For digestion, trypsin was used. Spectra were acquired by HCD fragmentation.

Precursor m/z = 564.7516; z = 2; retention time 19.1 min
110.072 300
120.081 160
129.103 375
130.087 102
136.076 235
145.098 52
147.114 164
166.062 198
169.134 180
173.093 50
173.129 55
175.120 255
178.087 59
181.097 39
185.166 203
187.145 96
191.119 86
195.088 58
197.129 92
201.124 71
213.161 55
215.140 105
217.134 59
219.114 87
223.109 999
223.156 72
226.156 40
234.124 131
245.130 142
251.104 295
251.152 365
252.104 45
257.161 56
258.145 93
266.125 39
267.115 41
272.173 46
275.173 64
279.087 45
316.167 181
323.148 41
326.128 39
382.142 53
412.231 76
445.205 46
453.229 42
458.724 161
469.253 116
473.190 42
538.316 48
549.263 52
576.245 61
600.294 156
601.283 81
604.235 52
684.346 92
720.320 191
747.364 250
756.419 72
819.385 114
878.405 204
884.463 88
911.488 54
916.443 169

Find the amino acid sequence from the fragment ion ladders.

With m/z 564.7516 and charge 2+, the precursor has a neutral mass of 1127.489 Da.

y ladder (C-terminus first), start = water + proton (19.018):
y1 147.114: +128.096 = K
y2 275.173: +128.059 = Q
y3 412.231: +137.058 = H
y4 469.253: +57.022 = G
y5 600.294: +131.041 = M
y6 747.364: +147.070 = F
y7 878.405: +131.041 = M
Delta mass, final y ion to intact peptide (MH+): 250.09 = perhaps C + F, or S + Y (order unknown)

We read the b series from the N-terminus, starting from a proton (1.007):
b2 251.104: +250.097 = perhaps C + F, or S + Y (order unknown)
b3 382.142: +131.038 = M

What the steps support is (250.097 Da)MFMGHQK; they leave the rest open.

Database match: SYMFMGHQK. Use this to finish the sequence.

250.097 = SY (calculated 250.095)
Whole peptide: calculated 1127.489 Da, measured 1127.489.

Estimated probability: 0.99
Annotation: 110.072 imm H | 120.081 imm F | 129.103 y1-18 | 130.087 y1-17 | 136.076 imm Y | 147.114 y1 | 195.088 GH internal | 223.109 a2 | 251.104 b2 | 257.161 y2-18 | 258.145 y2-17 | 266.125 HQ internal | 275.173 y2 | 323.148 GHQ internal | 326.128 MGH internal | 382.142 b3 | 412.231 y3 | 469.253 y4 | 600.294 y5 | 747.364 y6 | 878.405 y7